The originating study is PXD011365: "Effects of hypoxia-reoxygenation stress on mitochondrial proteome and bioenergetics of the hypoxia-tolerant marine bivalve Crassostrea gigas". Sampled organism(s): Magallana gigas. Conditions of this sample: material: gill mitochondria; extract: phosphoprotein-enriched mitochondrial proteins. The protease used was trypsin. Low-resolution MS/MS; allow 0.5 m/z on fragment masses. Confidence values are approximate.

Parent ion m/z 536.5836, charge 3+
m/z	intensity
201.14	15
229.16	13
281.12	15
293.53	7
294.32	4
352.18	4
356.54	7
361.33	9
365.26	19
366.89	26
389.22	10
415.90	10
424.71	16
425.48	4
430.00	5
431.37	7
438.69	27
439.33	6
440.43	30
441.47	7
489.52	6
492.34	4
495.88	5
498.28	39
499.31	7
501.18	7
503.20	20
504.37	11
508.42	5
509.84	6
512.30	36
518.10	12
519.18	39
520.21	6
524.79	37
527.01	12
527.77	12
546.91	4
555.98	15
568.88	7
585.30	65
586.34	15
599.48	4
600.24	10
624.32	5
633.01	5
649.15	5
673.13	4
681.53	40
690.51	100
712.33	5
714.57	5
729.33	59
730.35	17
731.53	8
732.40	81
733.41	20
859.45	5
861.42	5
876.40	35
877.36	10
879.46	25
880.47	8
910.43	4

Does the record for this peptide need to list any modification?
No modifications to list.

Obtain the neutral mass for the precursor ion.
Applying (m/z − 1.00728) × 3 yields 1606.729 Da.

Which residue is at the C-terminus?
It is lysine (K).

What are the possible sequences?
DIDQQEFFSGFFK
Assignment confidence: almost certain, 99%

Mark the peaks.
{"201.14": "a(2)", "229.16": "b(2)", "365.26": "b(6)²⁺", "366.89": "y(6)²⁺", "438.69": "b(7)²⁺", "440.43": "y(7)²⁺", "498.28": "y(4)", "499.31": "y(4) isotope", "503.20": "b(8)-H2O²⁺", "512.30": "b(8)²⁺", "555.98": "b(9)²⁺", "568.88": "y(9)²⁺", "585.30": "y(5)", "586.34": "y(5) isotope", "600.24": "b(5)", "633.01": "y(10)²⁺", "690.51": "y(11)²⁺", "712.33": "b(6)-NH3", "729.33": "b(6)", "730.35": "b(6) isotope", "732.40": "y(6)", "733.41": "y(6) isotope", "861.42": "y(7)-H2O", "876.40": "b(7)", "877.36": "b(7) isotope", "879.46": "y(7)", "880.47": "y(7) isotope"}